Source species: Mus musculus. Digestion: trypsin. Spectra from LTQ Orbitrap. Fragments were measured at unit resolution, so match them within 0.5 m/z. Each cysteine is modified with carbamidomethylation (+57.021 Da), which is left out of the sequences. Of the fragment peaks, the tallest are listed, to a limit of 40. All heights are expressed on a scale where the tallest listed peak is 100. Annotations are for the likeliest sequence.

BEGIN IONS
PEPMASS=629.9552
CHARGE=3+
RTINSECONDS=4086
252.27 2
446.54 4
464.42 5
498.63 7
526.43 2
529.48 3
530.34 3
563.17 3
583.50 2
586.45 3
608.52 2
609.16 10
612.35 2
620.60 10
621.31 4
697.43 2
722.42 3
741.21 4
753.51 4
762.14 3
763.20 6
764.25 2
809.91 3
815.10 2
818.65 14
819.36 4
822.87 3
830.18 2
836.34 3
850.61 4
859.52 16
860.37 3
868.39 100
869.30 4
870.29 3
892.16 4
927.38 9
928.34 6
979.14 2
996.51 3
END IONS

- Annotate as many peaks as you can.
  252.27 is y2 +VK[Label:13C(6)], 609.16 is y5 +DEL, 722.42 is y6 +L, 836.34 is y7 +N, 996.51 is y8 +C, 498.63 is y8^2+, 563.17 is y9^2+ +E, 763.20 is b6, 892.16 is b7 +E, 446.54 is b7^2+, 762.14 is b12^2+, 818.65 is b13^2+ +L, 868.39 is b14^2+ +V, 620.60 is y10-NH3^2+, 859.52 is b14-H2O^2+, 764.25 is b6 iso1

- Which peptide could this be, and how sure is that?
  {"HMSEFMECNLDELVK[Label:13C(6)]": "99%"}

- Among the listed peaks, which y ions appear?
  y2, y5, y6, y7, y8 and y9.

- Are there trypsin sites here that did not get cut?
  There are none.

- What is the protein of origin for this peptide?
  Proteasome subunit alpha type-1 (Psma1, Q9R1P4), residues 175 to 189.

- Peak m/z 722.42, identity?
  m/z 722.42 corresponds to y6, i.e. the last 6 residues (LDELVK), charge 1+.